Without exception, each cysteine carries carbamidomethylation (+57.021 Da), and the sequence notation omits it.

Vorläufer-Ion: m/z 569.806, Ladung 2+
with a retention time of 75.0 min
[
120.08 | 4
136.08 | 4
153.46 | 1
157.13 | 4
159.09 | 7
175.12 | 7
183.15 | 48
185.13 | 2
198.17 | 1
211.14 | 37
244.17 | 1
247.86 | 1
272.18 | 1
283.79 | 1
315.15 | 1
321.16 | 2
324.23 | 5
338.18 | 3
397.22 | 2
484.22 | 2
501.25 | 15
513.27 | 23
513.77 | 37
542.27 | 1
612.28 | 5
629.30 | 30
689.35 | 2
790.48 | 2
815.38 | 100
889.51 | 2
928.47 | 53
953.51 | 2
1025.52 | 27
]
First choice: LPLWQYYR
Reliability: firm
Alternative assignments: none
Modified residues: none; Chemical formula: C57H79N13O12; Calculated mass: 1137.5971 Da; Share of listed intensity explained: 85%; Bonds covered: 7 of 7; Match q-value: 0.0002; From protein: Cytosol aminopeptidase (S-Lap7, Q500X4); Neutral mass: 1137.597 Da
Ions assigned:
136.08: immonium Y
159.09: immonium W
175.12: y1
183.15: a2
211.14: b2
315.15: internal-WQ
321.16: y2-17
324.23: b3
338.18: y2
397.22: internal-PLW
484.22: y3-17
501.25: y3
513.27: y7(2+)
612.28: y4-17
629.30: y4
815.38: y5
928.47: y6
1025.52: y7

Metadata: Origin (species): Drosophila melanogaster. Conditions of this sample: strain: w1118; material: sperm from seminal vesicles; time: 7 days old; medium: cornmeal medium. Cleavage enzyme: trypsin. The data come from Q Exactive.